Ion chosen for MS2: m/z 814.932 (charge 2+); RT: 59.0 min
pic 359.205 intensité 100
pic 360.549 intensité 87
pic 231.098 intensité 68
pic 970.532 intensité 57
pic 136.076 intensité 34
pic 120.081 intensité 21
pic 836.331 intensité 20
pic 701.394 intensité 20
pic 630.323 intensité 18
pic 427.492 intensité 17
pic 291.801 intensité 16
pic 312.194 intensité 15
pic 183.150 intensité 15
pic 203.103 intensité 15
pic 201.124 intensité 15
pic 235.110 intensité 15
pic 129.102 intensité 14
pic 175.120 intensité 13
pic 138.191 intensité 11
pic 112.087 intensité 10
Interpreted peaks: 175.120: y1 +R, 359.205: y3 +PS, 630.323: y6 +GVD, 970.532: y9 +LNL, 231.098: b2 +TE, 203.103: a2, 112.087: R-NH3 immonium
Plausible peptides: {"TEIESVLNLGVDPSR": "90%"}
Modifications: none
Matched intensity: 48%
Backbone bonds with an ion: 5 of 14
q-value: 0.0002
Precursor neutral mass: 1627.849 Da

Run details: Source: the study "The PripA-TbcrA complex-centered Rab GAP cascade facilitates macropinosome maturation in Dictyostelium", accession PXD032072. The sample was prepared from Dictyostelium discoideum. For digestion, trypsin was used. Setup: Q Exactive, HCD.